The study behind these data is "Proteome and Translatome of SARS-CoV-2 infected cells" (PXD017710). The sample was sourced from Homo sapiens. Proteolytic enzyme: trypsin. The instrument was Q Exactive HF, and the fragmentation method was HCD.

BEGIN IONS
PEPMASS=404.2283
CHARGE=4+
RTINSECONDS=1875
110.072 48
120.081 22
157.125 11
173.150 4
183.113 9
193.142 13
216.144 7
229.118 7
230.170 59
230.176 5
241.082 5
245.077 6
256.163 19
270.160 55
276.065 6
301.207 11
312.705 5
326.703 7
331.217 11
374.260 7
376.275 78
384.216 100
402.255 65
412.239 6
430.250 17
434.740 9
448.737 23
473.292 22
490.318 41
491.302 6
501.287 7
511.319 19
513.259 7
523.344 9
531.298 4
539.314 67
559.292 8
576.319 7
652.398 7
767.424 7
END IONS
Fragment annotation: 376.275 [y1]; 490.318 [y2]; 331.217 [b1]; 402.255 [b2]; 539.314 [b3]; 270.160 [b3(2+)]; 652.398 [b4]; 326.703 [b4(2+)]; 767.424 [b5]; 384.216 [b5(2+)]; 448.737 [b6(2+)]; 513.259 [b7(2+)]; 473.292 [y2-NH3]; 374.260 [a2]; 511.319 [a3]; 229.118 [int. LD]; 245.077 [int. DE]; 110.072 [Imm-H]; 230.170 [cleaved tag]
Best hit: (tmt)-TAHLDEEVNK(tmt), firm, 99%
Elemental formula: C64[13C]8H118N16[15N]2O23
Theoretical neutral mass: 1612.8826 Da
Matched intensity: 77%
Cleavages seen: 9 of 9
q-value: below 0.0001
Species: Homo sapiens
Residues the ladder does not order: none